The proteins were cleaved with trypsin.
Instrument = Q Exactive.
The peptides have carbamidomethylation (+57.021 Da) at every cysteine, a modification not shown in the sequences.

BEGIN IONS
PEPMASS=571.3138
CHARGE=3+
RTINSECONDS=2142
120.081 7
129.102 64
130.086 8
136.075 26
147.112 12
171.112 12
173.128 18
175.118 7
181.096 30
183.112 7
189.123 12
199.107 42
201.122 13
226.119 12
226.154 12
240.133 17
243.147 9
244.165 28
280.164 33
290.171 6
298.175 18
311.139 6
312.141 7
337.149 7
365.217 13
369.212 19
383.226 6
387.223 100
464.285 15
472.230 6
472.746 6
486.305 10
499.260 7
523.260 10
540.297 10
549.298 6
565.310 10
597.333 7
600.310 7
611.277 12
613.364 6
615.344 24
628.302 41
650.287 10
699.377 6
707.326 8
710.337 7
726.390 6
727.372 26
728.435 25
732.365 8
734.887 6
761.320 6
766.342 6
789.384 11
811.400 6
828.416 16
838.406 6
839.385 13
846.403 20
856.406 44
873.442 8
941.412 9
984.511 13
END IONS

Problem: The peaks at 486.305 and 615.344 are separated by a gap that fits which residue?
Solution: The peaks are 129.039 apart, matching glutamate (E) with residue mass 129.043.

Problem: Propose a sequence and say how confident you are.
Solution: QVRDEVEKIENKPK, 0.99

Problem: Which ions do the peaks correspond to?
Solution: 129.10 = y1-H2O+ | 130.09 = y1-NH3+ | 147.11 = y1+ | 226.15 = y2-H2O+ | 244.17 = y2+ | 486.31 = y4+ | 499.26 = b4+ | 540.30 = b9-H2O++ | 549.30 = b9++ | 565.31 = parent-H2O+++ | 597.33 = y5-H2O+ | 600.31 = a5+ | 611.28 = b5-NH3+ | 615.34 = y5+ | 628.30 = b5+ | 699.38 = a6+ | 710.34 = b6-NH3+ | 727.37 = b6+ | 728.44 = y6+ | 734.89 = b12++ | 828.42 = a7+ | 838.41 = b7-H2O+ | 839.39 = b7-NH3+ | 856.41 = b7+ | 984.51 = b8+

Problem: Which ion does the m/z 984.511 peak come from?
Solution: The signal at m/z 984.511 is annotated b8+: the first 8 residues (QVRDEVEK), charge 1+.

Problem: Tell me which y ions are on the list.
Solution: y1, y2, y4, y5 and y6.

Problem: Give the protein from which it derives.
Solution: Protein 4.1 homolog,Cytoskeletal protein 4.1,Band 4.1-like protein 1,Band 4.1-like protein 2,Protein 4.1,Band 4.1-like protein 3 (MEDL_32026, A0A8S3SC82), residues 524 to 537.

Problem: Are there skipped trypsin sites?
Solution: 2; cleavage was missed after R3 and K8.